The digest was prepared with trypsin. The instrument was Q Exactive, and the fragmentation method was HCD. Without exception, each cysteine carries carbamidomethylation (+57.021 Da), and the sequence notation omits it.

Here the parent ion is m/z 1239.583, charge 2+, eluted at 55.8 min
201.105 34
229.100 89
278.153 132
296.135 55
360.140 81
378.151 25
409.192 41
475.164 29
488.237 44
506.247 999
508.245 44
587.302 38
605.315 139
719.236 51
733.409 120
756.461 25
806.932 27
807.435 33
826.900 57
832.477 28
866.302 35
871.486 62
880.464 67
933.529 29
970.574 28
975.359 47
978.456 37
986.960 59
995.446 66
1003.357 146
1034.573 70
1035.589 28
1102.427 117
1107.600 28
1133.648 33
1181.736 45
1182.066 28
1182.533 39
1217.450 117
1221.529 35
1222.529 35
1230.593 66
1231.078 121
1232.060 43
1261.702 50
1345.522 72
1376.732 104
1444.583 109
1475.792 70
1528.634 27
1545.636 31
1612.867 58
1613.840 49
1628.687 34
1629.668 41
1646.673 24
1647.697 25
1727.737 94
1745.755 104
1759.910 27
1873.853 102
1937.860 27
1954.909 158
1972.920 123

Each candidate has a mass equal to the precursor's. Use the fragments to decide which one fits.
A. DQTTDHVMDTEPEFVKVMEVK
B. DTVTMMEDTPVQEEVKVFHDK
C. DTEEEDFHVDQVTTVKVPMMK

Selected: C, DTEEEDFHVDQVTTVKVPMMK. Tally of matched b and y ions: 6 for A, 1 for B and 31 for C.

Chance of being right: 99%
Identified fragments: 278.15 is y2 +MK | 409.19 is y3 +M | 506.25 is y4 +P | 605.32 is y5 +V | 733.41 is y6 +K | 832.48 is y7 +V | 933.53 is y8 +T | 1034.57 is y9 +T | 1133.65 is y10 +V | 1261.70 is y11 +Q | 1376.73 is y12 +D | 1475.79 is y13 +V | 1612.87 is y14 +H | 806.93 is y14^2 | 1759.91 is y15 +F | 880.46 is y15^2 | 1182.07 is y20^2 | 475.16 is b4 | 719.24 is b6 +ED | 866.30 is b7 +F | 1003.36 is b8 +H | 1102.43 is b9 +V | 1217.45 is b10 +D | 1345.52 is b11 +Q | 1444.58 is b12 +V | 1545.64 is b13 +T | 1646.67 is b14 +T | 1745.76 is b15 +V | 1873.85 is b16 +K | 1972.92 is b17 +V | 986.96 is b17^2 | 488.24 is y4-18 | 1628.69 is b14-18 | 1629.67 is b14-17 | 1727.74 is b15-18 | 1954.91 is b17-18 | 978.46 is b17-17^2 | 1230.59 is parent-18^2 | 1231.08 is parent-17^2 | 201.11 is PM-28 internal | 229.10 is PM internal | 360.14 is TEE internal | 807.44 is y14^2 iso1